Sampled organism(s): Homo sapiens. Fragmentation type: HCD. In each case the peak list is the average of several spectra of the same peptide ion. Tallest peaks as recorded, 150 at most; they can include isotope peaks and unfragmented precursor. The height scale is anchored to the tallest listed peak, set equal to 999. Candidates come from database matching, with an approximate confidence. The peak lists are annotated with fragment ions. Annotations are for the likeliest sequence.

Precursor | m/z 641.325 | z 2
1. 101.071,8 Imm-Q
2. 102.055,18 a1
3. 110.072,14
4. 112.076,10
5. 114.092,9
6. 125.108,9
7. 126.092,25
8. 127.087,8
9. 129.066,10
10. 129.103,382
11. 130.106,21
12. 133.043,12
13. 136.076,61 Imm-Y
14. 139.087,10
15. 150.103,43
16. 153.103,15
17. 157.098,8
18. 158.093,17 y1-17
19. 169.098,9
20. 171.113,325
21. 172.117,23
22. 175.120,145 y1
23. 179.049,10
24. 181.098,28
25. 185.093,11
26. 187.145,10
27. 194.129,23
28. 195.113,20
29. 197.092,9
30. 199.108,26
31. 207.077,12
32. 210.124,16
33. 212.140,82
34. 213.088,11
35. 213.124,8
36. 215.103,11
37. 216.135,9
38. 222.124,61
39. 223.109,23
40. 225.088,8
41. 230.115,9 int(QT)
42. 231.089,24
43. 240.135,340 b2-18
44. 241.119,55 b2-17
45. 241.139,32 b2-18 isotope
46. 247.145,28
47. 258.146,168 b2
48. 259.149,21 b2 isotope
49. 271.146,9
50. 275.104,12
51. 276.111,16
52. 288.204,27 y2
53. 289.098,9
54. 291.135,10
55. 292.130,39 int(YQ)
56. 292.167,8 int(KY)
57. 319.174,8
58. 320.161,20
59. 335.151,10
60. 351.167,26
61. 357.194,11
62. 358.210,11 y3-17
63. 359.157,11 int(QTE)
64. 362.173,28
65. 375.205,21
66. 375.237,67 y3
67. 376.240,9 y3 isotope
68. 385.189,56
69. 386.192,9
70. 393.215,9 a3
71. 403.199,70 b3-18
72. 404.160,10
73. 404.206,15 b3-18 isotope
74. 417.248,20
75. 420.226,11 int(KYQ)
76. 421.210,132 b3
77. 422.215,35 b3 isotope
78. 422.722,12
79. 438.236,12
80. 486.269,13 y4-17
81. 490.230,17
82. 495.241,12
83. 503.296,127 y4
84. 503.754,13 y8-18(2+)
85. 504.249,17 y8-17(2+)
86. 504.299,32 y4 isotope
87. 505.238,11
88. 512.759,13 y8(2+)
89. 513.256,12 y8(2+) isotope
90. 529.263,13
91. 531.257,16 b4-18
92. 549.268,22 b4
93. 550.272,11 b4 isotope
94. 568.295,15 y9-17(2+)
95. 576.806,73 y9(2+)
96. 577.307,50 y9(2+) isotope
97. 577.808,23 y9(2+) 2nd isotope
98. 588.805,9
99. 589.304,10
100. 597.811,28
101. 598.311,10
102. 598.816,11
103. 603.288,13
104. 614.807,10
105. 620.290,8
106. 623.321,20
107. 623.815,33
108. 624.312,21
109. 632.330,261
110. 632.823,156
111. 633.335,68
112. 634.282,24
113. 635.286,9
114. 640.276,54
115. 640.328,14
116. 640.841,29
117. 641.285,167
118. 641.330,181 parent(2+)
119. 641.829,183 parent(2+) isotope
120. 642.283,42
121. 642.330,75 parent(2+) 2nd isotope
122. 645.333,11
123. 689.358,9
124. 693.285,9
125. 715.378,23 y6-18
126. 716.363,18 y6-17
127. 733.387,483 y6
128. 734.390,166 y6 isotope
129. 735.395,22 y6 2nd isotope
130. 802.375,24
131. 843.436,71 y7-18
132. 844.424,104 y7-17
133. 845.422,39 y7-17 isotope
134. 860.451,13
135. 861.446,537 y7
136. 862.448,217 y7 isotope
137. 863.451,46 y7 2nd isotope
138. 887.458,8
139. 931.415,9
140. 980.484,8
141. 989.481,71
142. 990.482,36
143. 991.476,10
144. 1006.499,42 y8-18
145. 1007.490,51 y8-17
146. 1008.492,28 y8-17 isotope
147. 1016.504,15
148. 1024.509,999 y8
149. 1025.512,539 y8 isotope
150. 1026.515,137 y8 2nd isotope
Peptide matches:
  [Acetyl]-SKYQTEQSLR [very high]
PTMs: acetylation on the N-terminus; Formula: C54H88N16O20; Share of listed intensity explained: 66%; Protein: Keratin, type I cuticular Ha4 (KRT34, O76011); Protein positions: 143-152; Species: Homo sapiens; Residues the ladder does not order: T5-E6